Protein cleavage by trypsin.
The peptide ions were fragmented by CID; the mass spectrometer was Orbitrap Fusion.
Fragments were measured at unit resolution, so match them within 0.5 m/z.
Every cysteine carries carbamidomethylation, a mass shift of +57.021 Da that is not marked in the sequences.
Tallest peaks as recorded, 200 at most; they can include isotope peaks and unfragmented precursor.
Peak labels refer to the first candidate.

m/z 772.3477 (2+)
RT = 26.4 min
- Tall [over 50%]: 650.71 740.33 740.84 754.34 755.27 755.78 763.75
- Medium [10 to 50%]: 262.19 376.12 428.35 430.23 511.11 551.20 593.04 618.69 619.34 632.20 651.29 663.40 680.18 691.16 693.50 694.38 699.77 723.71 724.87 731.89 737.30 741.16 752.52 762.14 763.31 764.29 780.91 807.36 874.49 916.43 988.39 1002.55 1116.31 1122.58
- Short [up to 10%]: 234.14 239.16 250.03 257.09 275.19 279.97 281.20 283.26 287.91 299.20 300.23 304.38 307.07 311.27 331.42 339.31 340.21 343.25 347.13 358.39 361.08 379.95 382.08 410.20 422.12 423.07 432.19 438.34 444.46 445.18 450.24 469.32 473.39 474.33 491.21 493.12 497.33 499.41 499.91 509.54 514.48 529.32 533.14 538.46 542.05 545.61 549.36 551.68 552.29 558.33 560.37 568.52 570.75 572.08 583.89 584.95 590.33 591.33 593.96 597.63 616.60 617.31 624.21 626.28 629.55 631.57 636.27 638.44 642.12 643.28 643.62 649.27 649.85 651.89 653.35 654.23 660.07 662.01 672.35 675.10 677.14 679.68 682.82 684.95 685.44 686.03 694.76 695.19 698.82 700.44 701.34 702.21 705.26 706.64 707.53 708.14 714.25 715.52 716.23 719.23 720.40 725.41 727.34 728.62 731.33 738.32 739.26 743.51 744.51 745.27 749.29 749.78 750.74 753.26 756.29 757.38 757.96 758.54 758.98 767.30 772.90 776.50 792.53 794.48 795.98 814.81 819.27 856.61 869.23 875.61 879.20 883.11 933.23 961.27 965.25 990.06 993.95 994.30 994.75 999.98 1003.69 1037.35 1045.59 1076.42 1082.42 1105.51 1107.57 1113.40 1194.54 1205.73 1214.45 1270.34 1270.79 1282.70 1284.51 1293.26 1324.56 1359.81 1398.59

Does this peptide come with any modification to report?
Yes. On the peptide: oxidation on M11.

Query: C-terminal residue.
K, that is, lysine.

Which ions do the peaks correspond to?
m/z 275.19: y2
m/z 422.12: y3
m/z 551.20: y4
m/z 737.30: y5
m/z 874.49: y6
m/z 1002.55: y7
m/z 1116.31: y8
m/z 650.71: y10 2+
m/z 694.38: y11 2+
m/z 428.35: b5
m/z 542.05: b6
m/z 807.36: b8
m/z 1122.58: b10
m/z 410.20: b5-H2O
m/z 653.35: b7-NH3
m/z 1105.51: b10-NH3
m/z 763.75: parent-H2O 2+
m/z 738.32: y5 M+1
m/z 875.61: y6 M+1
m/z 1003.69: y7 M+1

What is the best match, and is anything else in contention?
* VGSPSNQHWEM(ox)QK, near certain, 99%

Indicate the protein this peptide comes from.
PseI/NeuA/B-like domain-containing protein (AB1Y20_020291, A0AB34JWN8), residues 134 to 146; number of other genes with the same peptide: 1.

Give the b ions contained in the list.
b5, b6, b8 and b10.

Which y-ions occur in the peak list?
y2, y3, y4, y5, y6, y7, y8, y10 and y11.

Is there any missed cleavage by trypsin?
The peptide contains none.